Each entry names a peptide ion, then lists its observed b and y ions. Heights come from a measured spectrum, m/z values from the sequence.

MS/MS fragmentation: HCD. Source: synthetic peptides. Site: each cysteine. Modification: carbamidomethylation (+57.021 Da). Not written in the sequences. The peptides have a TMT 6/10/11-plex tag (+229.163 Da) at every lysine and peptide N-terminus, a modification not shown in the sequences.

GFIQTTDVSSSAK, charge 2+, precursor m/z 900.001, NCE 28
287.192=220(b1) 376.276=629(y1) 434.260=639(b2) 447.313=250(y2) 534.345=240(y3)
547.344=779(b3) 621.377=250(y4) 675.403=619(b4) 708.409=629(y5) 776.450=320(b5)
807.477=999(y6) 877.498=290(b6) 922.504=300(y7) 992.525=969(b7) 1023.552=370(y8)
1091.593=330(b8) 1124.600=450(y9) 1178.625=130(b9) 1252.658=380(y10) 1352.690=80(b11)
1365.742=180(y11) 1423.727=130(b12) 1512.811=40(y12)

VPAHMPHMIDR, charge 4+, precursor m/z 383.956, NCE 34
175.119=380(y1) 267.639=20(y4 2+) 290.146=180(y2) 317.697=559(b4 2+) 329.239=999(b1)
333.851=40(b7 3+) 336.168=310(y5 2+) 346.165=70(y8 3+) 383.218=190(b5 2+) 384.695=150(y6 2+)
402.195=20(y10 3+) 403.230=500(y3) 426.291=60(b2) 431.744=40(b6 2+) 450.215=30(y7 2+)
497.328=659(b3) 500.273=80(b7 2+) 518.744=30(y8 2+) 534.270=460(y4) 634.387=150(b4)
671.329=100(y5) 765.428=110(b5) 768.382=290(y6) 899.423=40(y7)

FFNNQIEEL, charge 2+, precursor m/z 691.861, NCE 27
132.102=200(y1) 261.145=100(y2) 377.239=90(b1) 390.187=100(y3) 503.271=30(y4)
524.307=120(b2) 638.350=180(b3) 752.393=130(b4) 880.451=999(b5) 993.536=599(b6)
1122.578=420(b7) 1251.621=50(b8)

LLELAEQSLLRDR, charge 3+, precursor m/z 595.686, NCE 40
175.119=709(y1) 223.627=10(y3 2+) 280.169=20(y4 2+) 290.146=120(y2) 336.711=30(y5 2+)
343.254=320(b1) 380.227=50(y6 2+) 444.257=220(y7 2+) 456.338=310(b2) 508.778=40(y8 2+)
544.296=50(y9 2+) 559.331=20(y4) 585.381=999(b3) 600.838=150(y10 2+) 665.360=70(y11 2+)
672.415=20(y5) 698.465=609(b4) 721.902=190(y12 2+) 748.456=40(b11 2+) 759.447=60(y6)
769.502=420(b5) 805.969=220(b12 2+) 887.506=30(y7) 898.545=230(b6) 1016.548=20(y8)
1026.603=70(b7) 1087.585=30(y9) 1113.635=30(b8) 1200.670=20(y10) 1339.803=10(b10)

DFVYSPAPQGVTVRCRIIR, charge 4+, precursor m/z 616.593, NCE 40
175.119=430(y1) 288.203=50(y2) 345.197=500(b1) 401.287=30(y3) 485.617=230(y12 3+)
492.266=809(b2) 509.296=40(y13 3+) 537.322=30(y8 2+) 591.334=999(b3) 615.367=90(y10 2+)
679.396=80(y11 2+) 727.922=250(y12 2+) 754.397=400(b4) 763.441=70(y13 2+) 811.967=60(y14 2+)
841.429=240(b5) 855.483=20(y15 2+) 1009.519=30(b7)

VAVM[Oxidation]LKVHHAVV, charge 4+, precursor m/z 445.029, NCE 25
118.086=140(y1) 217.155=30(y2) 400.276=70(b2) 425.251=10(y4) 426.923=10(y9 3+)
451.621=20(b8 3+) 497.307=340(b9 3+) 499.344=90(b3) 509.822=30(y7 2+) 520.986=999(b10 3+)
554.009=679(b11 3+) 558.864=30(b6 2+) 562.310=10(y5) 566.364=60(y8 2+) 608.399=20(b7 2+)
639.881=30(y9 2+) 646.380=20(b4) 661.378=10(y6) 676.928=70(b8 2+)

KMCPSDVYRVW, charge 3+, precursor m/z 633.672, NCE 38
205.097=160(y1) 294.218=180(b1 2+) 304.166=50(y2) 359.738=150(b2 2+) 439.753=310(b3 2+)
460.267=30(y3) 488.280=20(b4 2+) 511.259=20(y8 2+) 531.796=50(b5 2+) 589.309=999(b6 2+)
623.330=60(y4) 638.843=330(b7 2+) 720.375=150(b8 2+) 722.398=390(y5) 837.425=40(y6)
924.457=60(y7) 1021.510=240(y8) 1177.611=20(b6) 1181.541=60(y9) 1312.581=50(y10)

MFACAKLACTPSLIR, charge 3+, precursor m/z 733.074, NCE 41
175.119=999(y1) 288.203=90(y2) 361.211=709(b1) 401.287=70(y3) 488.319=40(y4)
508.279=390(b2) 579.316=290(b3) 584.325=579(b6 2+) 585.372=300(y5) 640.867=260(b7 2+)
676.385=320(b8 2+) 686.420=110(y6) 694.418=50(y10 2+) 729.937=30(y11 2+) 739.347=220(b4)
756.401=210(b9 2+) 806.924=160(b10 2+) 809.952=60(y12 2+) 810.384=140(b5) 845.471=70(y13 2+)
846.450=190(y7) 898.967=70(b12 2+) 917.487=270(y8) 919.005=90(y14 2+) 1030.571=210(y9)
1167.642=30(b6) 1387.829=30(y10) 1689.934=10(y13)

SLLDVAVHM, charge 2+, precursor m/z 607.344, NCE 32
287.117=619(y2) 317.202=20(b1) 386.186=60(y3) 430.286=40(b2) 457.223=20(y4)
532.819=170(b8 2+) 543.370=40(b3) 556.291=50(y5) 658.397=390(b4) 757.466=310(b5)
828.503=999(b6) 927.571=929(b7)